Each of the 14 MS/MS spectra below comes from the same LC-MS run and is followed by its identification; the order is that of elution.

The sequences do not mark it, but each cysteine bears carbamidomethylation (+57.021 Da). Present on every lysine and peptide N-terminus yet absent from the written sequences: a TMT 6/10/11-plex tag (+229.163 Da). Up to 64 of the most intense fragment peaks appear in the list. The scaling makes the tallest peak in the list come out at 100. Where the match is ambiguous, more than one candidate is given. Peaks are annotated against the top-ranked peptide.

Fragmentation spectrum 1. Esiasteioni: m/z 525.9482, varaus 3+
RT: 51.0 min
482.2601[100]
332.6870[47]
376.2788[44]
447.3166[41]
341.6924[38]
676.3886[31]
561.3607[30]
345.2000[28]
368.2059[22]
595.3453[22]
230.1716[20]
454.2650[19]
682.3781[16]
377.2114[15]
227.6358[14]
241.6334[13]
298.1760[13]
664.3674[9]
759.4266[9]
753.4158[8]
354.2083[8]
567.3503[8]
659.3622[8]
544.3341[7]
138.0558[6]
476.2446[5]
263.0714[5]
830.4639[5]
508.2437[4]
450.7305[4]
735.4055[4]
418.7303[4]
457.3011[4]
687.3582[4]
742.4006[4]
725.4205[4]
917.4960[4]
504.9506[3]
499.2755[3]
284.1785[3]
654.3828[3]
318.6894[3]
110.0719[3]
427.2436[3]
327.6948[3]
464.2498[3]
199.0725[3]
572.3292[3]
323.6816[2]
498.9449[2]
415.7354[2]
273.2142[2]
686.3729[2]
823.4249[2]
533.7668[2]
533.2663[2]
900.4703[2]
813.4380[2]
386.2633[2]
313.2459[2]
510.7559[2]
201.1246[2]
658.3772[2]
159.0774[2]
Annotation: 376.28 is y1; 447.32 is y2; 561.36 is y3; 676.39 is y4; 823.42 is y5; 345.20 is b1; 482.26 is b2; 241.63 is b2(2+); 595.35 is b3; 298.18 is b3(2+); 682.38 is b4; 341.69 is b4(2+); 753.42 is b5; 377.21 is b5(2+); 450.73 is b6(2+); 508.24 is b7(2+); 544.33 is y3-NH3; 658.38 is y4-H2O; 659.36 is y4-NH3; 759.43 is y5-CH4SO; 830.46 is y6-CH4SO; 917.50 is y7-CH4SO; 464.25 is b2-H2O; 664.37 is b4-H2O; 332.69 is b4-H2O(2+); 735.41 is b5-H2O; 368.21 is b5-H2O(2+); 454.27 is a2; 567.35 is a3; 654.38 is a4; 725.42 is a5; 159.08 is internal SA; 201.12 is internal LS; 263.07 is internal M(+15.99)D; 110.07 is Imm-H; 230.17 is whole tag
Putative IDs:
  DHLSAM(+15.99)DNAK 0.99
Modified residues: oxidation on M6
Molecular formula: C60[13C]8H112N16[15N]2O22S
Monoisotopic mass: 1574.8128 Da
Bonds covered: 9 of 9
Taxon: Desulfitobacterium hafniense

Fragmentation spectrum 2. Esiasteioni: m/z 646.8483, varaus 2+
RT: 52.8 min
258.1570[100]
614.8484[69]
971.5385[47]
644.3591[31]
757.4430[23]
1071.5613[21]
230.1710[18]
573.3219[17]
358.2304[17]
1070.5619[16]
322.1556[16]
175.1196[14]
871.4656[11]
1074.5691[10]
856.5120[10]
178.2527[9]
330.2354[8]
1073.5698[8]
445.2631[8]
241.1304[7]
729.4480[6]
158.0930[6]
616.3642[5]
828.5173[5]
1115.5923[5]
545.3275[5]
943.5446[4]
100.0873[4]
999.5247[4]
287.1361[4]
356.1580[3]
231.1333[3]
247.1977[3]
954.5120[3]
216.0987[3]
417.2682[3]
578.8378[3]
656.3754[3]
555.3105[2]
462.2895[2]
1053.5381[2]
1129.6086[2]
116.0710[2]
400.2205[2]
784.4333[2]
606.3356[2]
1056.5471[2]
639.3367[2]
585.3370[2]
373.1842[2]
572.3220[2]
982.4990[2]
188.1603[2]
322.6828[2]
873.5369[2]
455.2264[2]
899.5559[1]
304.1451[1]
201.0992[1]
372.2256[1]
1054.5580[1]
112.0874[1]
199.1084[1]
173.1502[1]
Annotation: 175.12 is y1; 322.16 is y2; 358.23 is b1; 445.26 is b2; 573.32 is b3; 644.36 is b4; 757.44 is b5; 856.51 is b6; 971.54 is b7; 158.09 is y1-NH3; 258.16 is y2-CH4SO; 304.15 is y2-H2O; 373.18 is y3-CH4SO; 585.34 is y5-CH4SO; 656.38 is y6-CH4SO; 784.43 is y7-CH4SO; 871.47 is y8-CH4SO; 555.31 is b3-H2O; 954.51 is b7-NH3; 330.24 is a1; 417.27 is a2; 545.33 is a3; 616.36 is a4; 729.45 is a5; 828.52 is a6; 943.54 is a7; 614.85 is precursor-CH4SO(2+); 287.14 is internal SQA; 400.22 is internal SQAI; 112.09 is Imm-R-NH3; 230.17 is whole tag
Putative IDs:
  QSQAIVDM(+15.99)R 0.99
Modified residues: oxidation on M8
Molecular formula: C50[13C]4H94N15[15N]O18S
Monoisotopic mass: 1291.6757 Da
Bonds covered: 8 of 8
Taxon: Desulfitobacterium hafniense

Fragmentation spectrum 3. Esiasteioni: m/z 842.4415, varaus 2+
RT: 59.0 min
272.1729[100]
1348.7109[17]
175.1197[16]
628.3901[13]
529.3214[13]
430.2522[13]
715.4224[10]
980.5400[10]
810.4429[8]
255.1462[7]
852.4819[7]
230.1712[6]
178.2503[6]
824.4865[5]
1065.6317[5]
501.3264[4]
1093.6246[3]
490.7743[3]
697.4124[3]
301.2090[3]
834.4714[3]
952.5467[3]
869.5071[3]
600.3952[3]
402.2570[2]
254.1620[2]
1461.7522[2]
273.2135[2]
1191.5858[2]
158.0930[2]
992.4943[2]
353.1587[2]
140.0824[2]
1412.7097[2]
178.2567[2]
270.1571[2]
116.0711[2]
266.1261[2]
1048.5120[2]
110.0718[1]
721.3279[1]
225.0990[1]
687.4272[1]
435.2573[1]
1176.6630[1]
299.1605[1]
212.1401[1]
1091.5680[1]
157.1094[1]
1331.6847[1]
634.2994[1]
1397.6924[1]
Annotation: 175.12 is y1; 272.17 is y2; 301.21 is b1; 430.25 is b2; 529.32 is b3; 628.39 is b4; 715.42 is b5; 852.48 is b6; 980.54 is b7; 490.77 is b7(2+); 1093.62 is b8; 1412.71 is b11; 157.11 is y1-H2O; 158.09 is y1-NH3; 254.16 is y2-H2O; 255.15 is y2-NH3; 992.49 is y9-CH4SO; 1091.57 is y10-CH4SO; 697.41 is b5-H2O; 834.47 is b6-H2O; 1176.66 is b9-CH4SO; 1348.71 is b11-CH4SO; 273.21 is a1; 402.26 is a2; 501.33 is a3; 600.40 is a4; 687.43 is a5; 824.49 is a6; 952.55 is a7; 1065.63 is a8; 810.44 is precursor-CH4SO(2+); 225.10 is internal SH; 266.13 is internal HQ; 353.16 is internal SHQ; 110.07 is Imm-H; 230.17 is whole tag
Putative IDs:
  AEVVSHQIM(+15.99)GDPR 0.99
Modified residues: oxidation on M9
Molecular formula: C68[13C]4H119N20[15N]O23S
Monoisotopic mass: 1682.8613 Da
Bonds covered: 10 of 12
Taxon: Desulfitobacterium hafniense

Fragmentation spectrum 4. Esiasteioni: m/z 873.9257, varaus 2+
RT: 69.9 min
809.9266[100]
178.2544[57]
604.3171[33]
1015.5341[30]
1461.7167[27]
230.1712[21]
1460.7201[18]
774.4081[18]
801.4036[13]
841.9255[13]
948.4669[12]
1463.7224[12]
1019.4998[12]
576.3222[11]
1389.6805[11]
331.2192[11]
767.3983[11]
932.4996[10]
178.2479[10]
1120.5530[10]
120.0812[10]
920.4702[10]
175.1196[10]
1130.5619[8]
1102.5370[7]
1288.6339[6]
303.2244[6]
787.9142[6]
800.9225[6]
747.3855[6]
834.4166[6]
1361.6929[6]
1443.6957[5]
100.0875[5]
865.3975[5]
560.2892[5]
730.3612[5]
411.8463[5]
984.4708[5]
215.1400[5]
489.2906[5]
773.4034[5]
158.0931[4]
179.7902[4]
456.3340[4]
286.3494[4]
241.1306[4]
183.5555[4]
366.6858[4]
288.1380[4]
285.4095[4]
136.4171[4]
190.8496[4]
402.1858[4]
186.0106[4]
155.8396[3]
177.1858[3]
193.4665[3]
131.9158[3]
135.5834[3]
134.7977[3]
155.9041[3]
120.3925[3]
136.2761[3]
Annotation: 175.12 is y1; 331.22 is b1; 489.29 is b3; 604.32 is b4; 865.40 is b6; 158.09 is y1-NH3; 932.50 is y8-CH4SO; 801.40 is b6-CH4SO; 948.47 is b7-CH4SO; 1019.50 is b8-CH4SO; 1120.55 is b9-CH4SO; 1361.69 is b11-CH4SO; 303.22 is a1; 576.32 is a4; 841.93 is precursor-CH4SO(2+); 120.08 is Imm-F; 230.17 is whole tag
Putative IDs:
  TGTDM(+15.99)NFATLQM(+15.99)R 0.90
Modified residues: oxidation on M5 and oxidation on M12
Molecular formula: C69[13C]4H120N19[15N]O25S2
Monoisotopic mass: 1745.8279 Da
Bonds covered: 5 of 12
Taxon: Desulfitobacterium hafniense

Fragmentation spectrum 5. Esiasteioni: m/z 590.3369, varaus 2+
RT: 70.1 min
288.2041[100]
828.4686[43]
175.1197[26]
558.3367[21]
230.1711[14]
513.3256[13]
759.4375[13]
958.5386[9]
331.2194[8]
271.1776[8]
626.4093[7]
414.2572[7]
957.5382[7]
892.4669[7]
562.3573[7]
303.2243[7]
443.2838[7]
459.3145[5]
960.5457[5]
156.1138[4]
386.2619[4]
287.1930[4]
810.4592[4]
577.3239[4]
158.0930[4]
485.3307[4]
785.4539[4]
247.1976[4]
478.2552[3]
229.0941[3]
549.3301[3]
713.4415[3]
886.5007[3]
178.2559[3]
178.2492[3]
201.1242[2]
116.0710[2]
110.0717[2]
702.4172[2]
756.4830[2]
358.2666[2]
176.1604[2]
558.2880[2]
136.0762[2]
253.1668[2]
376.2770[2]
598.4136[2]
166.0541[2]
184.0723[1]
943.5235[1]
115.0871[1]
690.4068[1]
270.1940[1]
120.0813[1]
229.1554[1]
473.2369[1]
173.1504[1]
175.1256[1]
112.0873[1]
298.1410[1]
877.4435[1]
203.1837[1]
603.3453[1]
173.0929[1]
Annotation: 175.12 is y1; 288.20 is y2; 603.35 is y5; 702.42 is y6; 331.22 is b1; 478.26 is b2; 577.32 is b3; 690.41 is b4; 892.47 is b6; 158.09 is y1-NH3; 270.19 is y2-H2O; 271.18 is y2-NH3; 473.24 is y4-NH3; 785.45 is y7-CH4SO; 414.26 is b2-CH4SO; 513.33 is b3-CH4SO; 626.41 is b4-CH4SO; 713.44 is b5-CH4SO; 759.44 is b5-H2O; 828.47 is b6-CH4SO; 303.22 is a1; 549.33 is a3; 558.34 is precursor-CH4SO(2+); 201.12 is internal IS; 112.09 is Imm-R-NH3; 230.17 is whole tag
Putative IDs:
  TM(+15.99)VISDIR 0.99
Modified residues: oxidation on M2
Molecular formula: C47[13C]4H91N12[15N]O16S
Monoisotopic mass: 1178.6532 Da
Bonds covered: 6 of 7
Taxon: Desulfitobacterium hafniense

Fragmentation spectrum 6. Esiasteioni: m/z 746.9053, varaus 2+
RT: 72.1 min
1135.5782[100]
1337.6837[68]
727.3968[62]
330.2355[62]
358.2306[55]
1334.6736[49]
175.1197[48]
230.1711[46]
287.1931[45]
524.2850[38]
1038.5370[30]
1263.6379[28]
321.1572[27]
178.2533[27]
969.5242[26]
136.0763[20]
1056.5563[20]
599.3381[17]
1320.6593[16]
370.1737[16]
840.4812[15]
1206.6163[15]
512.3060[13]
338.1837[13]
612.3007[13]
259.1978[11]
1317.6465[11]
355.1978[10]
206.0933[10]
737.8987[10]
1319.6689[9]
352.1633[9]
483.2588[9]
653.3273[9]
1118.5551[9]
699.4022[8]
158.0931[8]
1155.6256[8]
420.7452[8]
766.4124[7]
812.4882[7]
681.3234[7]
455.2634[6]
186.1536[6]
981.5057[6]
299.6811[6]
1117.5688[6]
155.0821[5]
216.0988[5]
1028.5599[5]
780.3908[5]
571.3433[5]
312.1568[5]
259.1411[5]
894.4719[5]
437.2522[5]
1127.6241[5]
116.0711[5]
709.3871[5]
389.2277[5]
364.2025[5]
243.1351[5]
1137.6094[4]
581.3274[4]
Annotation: 175.12 is y1; 338.18 is y2; 437.25 is y3; 524.29 is y4; 653.33 is y5; 766.41 is y6; 894.47 is y7; 981.51 is y8; 1135.58 is y10; 1206.62 is y11; 287.19 is b1; 358.23 is b2; 512.31 is b4; 599.34 is b5; 727.40 is b6; 840.48 is b7; 969.52 is b8; 1056.56 is b9; 1155.63 is b10; 158.09 is y1-NH3; 321.16 is y2-NH3; 1117.57 is y10-H2O; 1118.56 is y10-NH3; 581.33 is b5-H2O; 709.39 is b6-H2O; 1137.61 is b10-H2O; 259.20 is a1; 330.24 is a2; 571.34 is a5; 699.40 is a6; 812.49 is a7; 1028.56 is a9; 1127.62 is a10; 737.90 is precursor-H2O(2+); 155.08 is internal PG; 216.10 is internal SQ; 243.14 is internal LE; 370.17 is internal PGSQ; 483.26 is internal PGSQL; 612.30 is internal PGSQLE; 136.08 is Imm-Y; 230.17 is whole tag
Putative IDs:
  GAPGSQLESVYR 0.99
Modified residues: only the fixed ones
Molecular formula: C62[13C]4H106N17[15N]O21
Monoisotopic mass: 1491.7884 Da
Bonds covered: 10 of 11
Taxon: Desulfitobacterium hafniense

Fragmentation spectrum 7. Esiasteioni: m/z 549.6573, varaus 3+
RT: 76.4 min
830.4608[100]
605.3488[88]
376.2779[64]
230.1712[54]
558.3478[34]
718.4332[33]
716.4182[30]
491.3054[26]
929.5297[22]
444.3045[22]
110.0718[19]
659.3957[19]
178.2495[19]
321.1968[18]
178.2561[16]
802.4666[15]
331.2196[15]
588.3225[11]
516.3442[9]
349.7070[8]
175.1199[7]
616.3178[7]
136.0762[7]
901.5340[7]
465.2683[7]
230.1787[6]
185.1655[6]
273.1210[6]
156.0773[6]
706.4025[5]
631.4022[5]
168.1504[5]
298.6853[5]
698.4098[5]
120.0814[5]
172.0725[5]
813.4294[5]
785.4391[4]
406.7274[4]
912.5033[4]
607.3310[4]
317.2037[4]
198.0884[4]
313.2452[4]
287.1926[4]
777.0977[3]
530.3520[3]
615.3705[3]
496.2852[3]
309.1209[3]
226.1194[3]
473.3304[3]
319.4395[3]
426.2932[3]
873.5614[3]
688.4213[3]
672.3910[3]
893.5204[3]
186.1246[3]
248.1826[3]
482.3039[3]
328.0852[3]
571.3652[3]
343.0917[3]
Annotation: 376.28 is y1; 491.31 is y2; 605.35 is y3; 718.43 is y4; 331.22 is b1; 444.30 is b2; 558.35 is b3; 659.40 is b4; 716.42 is b5; 830.46 is b6; 929.53 is b7; 588.32 is y3-NH3; 426.29 is b2-H2O; 698.41 is b5-H2O; 813.43 is b6-NH3; 912.50 is b7-NH3; 530.35 is a3; 631.40 is a4; 688.42 is a5; 802.47 is a6; 901.53 is a7; 172.07 is internal GN; 273.12 is internal NTG; 230.17 is whole tag
Putative IDs:
  TLNTGNVINDK 0.99
Modified residues: only the fixed ones
Molecular formula: C65[13C]8H125N17[15N]2O23
Monoisotopic mass: 1645.9405 Da
Bonds covered: 10 of 10
Taxon: Desulfitobacterium hafniense

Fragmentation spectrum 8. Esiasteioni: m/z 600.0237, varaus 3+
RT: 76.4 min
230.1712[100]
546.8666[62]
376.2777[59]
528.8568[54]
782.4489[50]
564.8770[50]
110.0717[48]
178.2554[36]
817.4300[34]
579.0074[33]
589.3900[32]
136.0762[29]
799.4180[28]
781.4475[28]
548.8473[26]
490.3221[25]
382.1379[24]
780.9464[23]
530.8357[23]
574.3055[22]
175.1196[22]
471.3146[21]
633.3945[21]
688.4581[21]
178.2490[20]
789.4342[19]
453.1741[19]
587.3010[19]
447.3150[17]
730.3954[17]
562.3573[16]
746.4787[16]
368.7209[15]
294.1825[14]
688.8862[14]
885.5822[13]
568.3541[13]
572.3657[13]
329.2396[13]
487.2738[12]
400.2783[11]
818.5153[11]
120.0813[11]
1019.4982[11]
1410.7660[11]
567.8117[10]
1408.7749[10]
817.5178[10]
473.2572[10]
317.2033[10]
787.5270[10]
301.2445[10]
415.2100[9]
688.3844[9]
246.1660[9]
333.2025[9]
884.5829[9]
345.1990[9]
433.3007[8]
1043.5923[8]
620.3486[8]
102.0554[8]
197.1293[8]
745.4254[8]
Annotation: 376.28 is y1; 490.32 is y2; 589.39 is y3; 688.46 is y4; 787.53 is y5; 884.58 is y6; 317.20 is b1; 574.31 is b3; 730.40 is b5; 817.43 is b6; 572.37 is y3-NH3; 799.42 is b6-H2O; 789.43 is a6; 294.18 is internal PPV; 102.06 is Imm-E; 230.17 is whole tag
Putative IDs:
  SQEVGSPPVVVNK 0.99
Modified residues: only the fixed ones
Molecular formula: C74[13C]8H138N18[15N]2O24
Monoisotopic mass: 1797.0402 Da
Bonds covered: 10 of 12
Taxon: Desulfitobacterium hafniense

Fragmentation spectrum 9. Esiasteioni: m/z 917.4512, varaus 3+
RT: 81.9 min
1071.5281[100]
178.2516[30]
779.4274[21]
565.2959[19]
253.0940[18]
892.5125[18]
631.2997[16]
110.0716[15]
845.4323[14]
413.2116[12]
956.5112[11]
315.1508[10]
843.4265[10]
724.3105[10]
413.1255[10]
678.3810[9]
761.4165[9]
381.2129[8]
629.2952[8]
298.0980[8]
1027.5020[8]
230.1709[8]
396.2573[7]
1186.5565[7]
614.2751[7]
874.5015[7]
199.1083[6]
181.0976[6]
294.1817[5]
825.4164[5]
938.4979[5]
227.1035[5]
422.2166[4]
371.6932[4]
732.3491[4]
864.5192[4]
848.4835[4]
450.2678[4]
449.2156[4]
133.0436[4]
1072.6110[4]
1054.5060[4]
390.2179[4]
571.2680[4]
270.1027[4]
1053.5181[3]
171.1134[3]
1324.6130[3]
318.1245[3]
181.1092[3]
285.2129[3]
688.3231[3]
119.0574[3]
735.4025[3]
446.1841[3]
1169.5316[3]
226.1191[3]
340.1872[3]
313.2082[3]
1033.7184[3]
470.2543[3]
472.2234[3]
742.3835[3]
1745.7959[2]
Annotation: 631.30 is y6; 732.35 is y7; 845.43 is y8; 1071.53 is y10; 1186.56 is y11; 629.30 is b3; 315.15 is b3(2+); 742.38 is b4; 371.69 is b4(2+); 843.43 is b5; 422.22 is b5(2+); 956.51 is b6; 318.12 is y2-NH3; 446.18 is y4-NH3; 614.28 is y6-NH3; 1053.52 is y10-H2O; 1054.51 is y10-NH3; 1169.53 is y11-NH3; 450.27 is b2-CH4SO; 565.30 is b3-CH4SO; 678.38 is b4-CH4SO; 779.43 is b5-CH4SO; 825.42 is b5-H2O; 413.21 is b5-H2O(2+); 892.51 is b6-CH4SO; 938.50 is b6-H2O; 171.11 is internal PT-CO; 181.10 is internal PT-H2O; 199.11 is internal PT; 226.12 is internal PAG; 227.10 is internal PE; 253.09 is internal HD; 270.10 is internal CH-CO; 298.10 is internal CH; 340.19 is internal PEL; 413.13 is internal CHD; 472.22 is internal PTLC; 724.31 is internal PTLCHD; 110.07 is Imm-H; 133.04 is Imm-C(cam); 230.17 is whole tag
Putative IDs:
  M(+15.99)HDITIPTLCHDPELTPAGACR 0.90
Modified residues: oxidation on M1
Molecular formula: C113[13C]4H189N32[15N]O37S3
Monoisotopic mass: 2749.3189 Da
Bonds covered: 9 of 21
Taxon: Desulfitobacterium hafniense

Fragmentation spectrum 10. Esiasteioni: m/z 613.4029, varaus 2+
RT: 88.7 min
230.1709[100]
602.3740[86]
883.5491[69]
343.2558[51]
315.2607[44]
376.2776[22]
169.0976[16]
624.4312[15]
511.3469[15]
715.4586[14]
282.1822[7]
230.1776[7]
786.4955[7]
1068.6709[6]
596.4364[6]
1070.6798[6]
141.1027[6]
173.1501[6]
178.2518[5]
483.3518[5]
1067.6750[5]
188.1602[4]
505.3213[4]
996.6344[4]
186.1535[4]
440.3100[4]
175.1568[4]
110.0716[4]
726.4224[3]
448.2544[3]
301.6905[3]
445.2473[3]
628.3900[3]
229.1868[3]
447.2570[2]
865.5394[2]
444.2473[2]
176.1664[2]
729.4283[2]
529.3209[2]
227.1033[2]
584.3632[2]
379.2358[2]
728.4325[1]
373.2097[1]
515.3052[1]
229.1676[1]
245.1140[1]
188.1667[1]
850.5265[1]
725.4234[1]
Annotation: 376.28 is y1; 505.32 is y2; 602.37 is y3; 715.46 is y4; 786.50 is y5; 883.55 is y6; 343.26 is b1; 440.31 is b2; 511.35 is b3; 624.43 is b4; 850.53 is b6; 584.36 is y3-H2O; 865.54 is y6-H2O; 315.26 is a1; 483.35 is a3; 596.44 is a4; 141.10 is internal PA-CO; 169.10 is internal PA; 227.10 is internal PE; 282.18 is internal PAL; 379.24 is internal PALP; 230.17 is whole tag
Putative IDs:
  LPALPEK 0.99
Modified residues: only the fixed ones
Molecular formula: C52[13C]8H102N10[15N]2O14
Monoisotopic mass: 1224.7848 Da
Bonds covered: 6 of 6
Taxon: Desulfitobacterium hafniense

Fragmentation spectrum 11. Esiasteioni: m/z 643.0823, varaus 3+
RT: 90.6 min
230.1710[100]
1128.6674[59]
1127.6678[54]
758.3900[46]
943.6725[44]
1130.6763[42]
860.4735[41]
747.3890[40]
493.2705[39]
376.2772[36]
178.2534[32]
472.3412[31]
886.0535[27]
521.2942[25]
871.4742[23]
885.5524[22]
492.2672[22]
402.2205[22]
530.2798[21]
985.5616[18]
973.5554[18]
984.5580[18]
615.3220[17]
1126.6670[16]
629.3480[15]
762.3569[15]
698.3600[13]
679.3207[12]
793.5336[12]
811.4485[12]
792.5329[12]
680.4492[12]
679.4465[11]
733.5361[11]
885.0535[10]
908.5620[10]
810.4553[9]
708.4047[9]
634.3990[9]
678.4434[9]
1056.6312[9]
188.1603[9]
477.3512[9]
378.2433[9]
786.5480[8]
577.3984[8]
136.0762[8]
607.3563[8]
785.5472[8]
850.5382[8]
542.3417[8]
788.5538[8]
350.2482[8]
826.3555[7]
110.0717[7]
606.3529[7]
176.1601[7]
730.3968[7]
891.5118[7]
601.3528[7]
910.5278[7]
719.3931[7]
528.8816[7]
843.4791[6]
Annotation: 376.28 is y1; 733.54 is y2; 943.67 is y4; 472.34 is y4(2+); 528.88 is y5(2+); 402.22 is b2; 530.28 is b3; 629.35 is b4; 758.39 is b5; 871.47 is b6; 984.56 is b7; 601.35 is a4; 730.40 is a5; 843.48 is a6; 230.17 is whole tag; 985.56 is b7 M+1
Putative IDs:
  GDQVELLPIKK 0.99
Modified residues: only the fixed ones
Molecular formula: C80[13C]12H158N17[15N]3O23
Monoisotopic mass: 1926.2122 Da
Bonds covered: 8 of 10
Taxon: Desulfitobacterium hafniense

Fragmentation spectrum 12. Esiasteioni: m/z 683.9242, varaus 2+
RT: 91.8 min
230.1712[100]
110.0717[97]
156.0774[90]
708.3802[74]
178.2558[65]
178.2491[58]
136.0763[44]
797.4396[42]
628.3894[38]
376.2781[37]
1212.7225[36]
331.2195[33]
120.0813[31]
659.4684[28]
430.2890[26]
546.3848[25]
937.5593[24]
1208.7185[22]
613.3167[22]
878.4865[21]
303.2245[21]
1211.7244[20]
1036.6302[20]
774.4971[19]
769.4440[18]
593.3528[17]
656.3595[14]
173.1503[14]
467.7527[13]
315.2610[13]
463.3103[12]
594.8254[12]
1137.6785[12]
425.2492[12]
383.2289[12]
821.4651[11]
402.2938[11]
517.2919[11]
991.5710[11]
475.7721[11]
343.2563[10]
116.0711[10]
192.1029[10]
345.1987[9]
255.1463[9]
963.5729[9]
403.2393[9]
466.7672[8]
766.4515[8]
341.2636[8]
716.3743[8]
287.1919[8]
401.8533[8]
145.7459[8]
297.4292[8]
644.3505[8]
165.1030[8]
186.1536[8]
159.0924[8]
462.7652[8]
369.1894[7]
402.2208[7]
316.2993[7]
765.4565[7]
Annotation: 376.28 is y1; 546.38 is y3; 659.47 is y4; 774.50 is y5; 937.56 is y6; 1036.63 is y7; 331.22 is b1; 430.29 is b2; 593.35 is b3; 708.38 is b4; 821.47 is b5; 878.49 is b6; 991.57 is b7; 303.22 is a1; 402.29 is a2; 963.57 is a7; 136.08 is Imm-Y; 230.17 is whole tag
Putative IDs:
  TVYDLGLK 0.99
Modified residues: only the fixed ones
Molecular formula: C58[13C]8H109N11[15N]2O17
Monoisotopic mass: 1365.8273 Da
Bonds covered: 7 of 7
Taxon: Desulfitobacterium hafniense

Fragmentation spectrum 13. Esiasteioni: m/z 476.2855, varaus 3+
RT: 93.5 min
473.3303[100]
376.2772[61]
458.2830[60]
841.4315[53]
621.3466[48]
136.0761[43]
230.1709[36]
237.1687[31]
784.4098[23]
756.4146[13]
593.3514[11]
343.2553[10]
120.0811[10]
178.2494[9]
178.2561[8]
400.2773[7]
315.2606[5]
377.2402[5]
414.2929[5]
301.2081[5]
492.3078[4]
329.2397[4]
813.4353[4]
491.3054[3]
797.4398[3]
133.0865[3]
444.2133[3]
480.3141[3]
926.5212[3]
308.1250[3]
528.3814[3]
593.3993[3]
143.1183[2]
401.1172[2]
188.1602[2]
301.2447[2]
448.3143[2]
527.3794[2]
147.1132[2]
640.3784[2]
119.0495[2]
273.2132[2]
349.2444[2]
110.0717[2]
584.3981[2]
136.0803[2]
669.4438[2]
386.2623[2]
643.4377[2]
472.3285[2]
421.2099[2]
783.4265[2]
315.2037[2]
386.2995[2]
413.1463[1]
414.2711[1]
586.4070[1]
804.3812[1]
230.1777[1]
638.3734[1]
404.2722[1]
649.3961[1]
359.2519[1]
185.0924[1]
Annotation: 376.28 is y1; 473.33 is y2; 237.17 is y2(2+); 643.44 is y4; 343.26 is b1; 458.28 is b2; 621.35 is b3; 784.41 is b4; 841.43 is b5; 359.25 is y1-NH3; 315.26 is a1; 593.35 is a3; 756.41 is a4; 813.44 is a5; 136.08 is Imm-Y; 230.17 is whole tag
Putative IDs:
  LDYYGLPK 0.99
Modified residues: only the fixed ones
Molecular formula: C63[13C]8H109N11[15N]2O17
Monoisotopic mass: 1425.8273 Da
Bonds covered: 7 of 7
Taxon: Desulfitobacterium hafniense

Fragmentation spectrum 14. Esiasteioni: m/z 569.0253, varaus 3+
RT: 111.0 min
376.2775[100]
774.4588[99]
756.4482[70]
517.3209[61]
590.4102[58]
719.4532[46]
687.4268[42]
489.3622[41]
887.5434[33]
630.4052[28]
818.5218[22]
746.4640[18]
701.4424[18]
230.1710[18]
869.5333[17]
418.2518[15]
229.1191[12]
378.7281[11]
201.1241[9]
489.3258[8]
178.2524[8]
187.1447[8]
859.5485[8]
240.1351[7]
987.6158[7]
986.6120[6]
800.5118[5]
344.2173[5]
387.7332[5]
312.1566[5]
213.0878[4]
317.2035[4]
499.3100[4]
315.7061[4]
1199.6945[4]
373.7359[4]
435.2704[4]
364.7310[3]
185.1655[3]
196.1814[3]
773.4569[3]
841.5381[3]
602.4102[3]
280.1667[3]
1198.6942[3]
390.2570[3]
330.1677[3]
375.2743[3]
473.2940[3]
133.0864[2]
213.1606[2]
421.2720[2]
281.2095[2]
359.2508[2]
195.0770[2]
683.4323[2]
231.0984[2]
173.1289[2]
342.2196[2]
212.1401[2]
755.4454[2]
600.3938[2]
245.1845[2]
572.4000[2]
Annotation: 376.28 is y1; 489.36 is y2; 245.18 is y2(2+); 590.41 is y3; 719.45 is y4; 818.52 is y5; 317.20 is b1; 418.25 is b2; 517.32 is b3; 630.41 is b4; 687.43 is b5; 774.46 is b6; 887.54 is b7; 986.61 is b8; 359.25 is y1-NH3; 572.40 is y3-H2O; 701.44 is y4-H2O; 800.51 is y5-H2O; 499.31 is b3-H2O; 756.45 is b6-H2O; 869.53 is b7-H2O; 1198.69 is b10-H2O; 390.26 is a2; 489.33 is a3; 602.41 is a4; 746.46 is a6; 859.55 is a7; 173.13 is internal TV-CO; 185.17 is internal VI-CO; 201.12 is internal TV; 213.09 is internal ET-H2O; 213.16 is internal VI; 229.12 is internal VE; 231.10 is internal ET; 312.16 is internal VET-H2O; 330.17 is internal VET; 230.17 is whole tag; 987.62 is b8 M+1; 1199.69 is b10-H2O M+1
Putative IDs:
  STVIGSIVETIK 0.99
Modified residues: only the fixed ones
Molecular formula: C71[13C]8H139N15[15N]2O23
Monoisotopic mass: 1704.0439 Da
Bonds covered: 11 of 11
Taxon: Desulfitobacterium hafniense

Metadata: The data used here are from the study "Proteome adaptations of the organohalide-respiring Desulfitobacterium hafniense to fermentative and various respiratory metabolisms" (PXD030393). Organism of origin: Desulfitobacterium hafniense DCB-2. Digest: trypsin. Acquired on Orbitrap Fusion Lumos with HCD.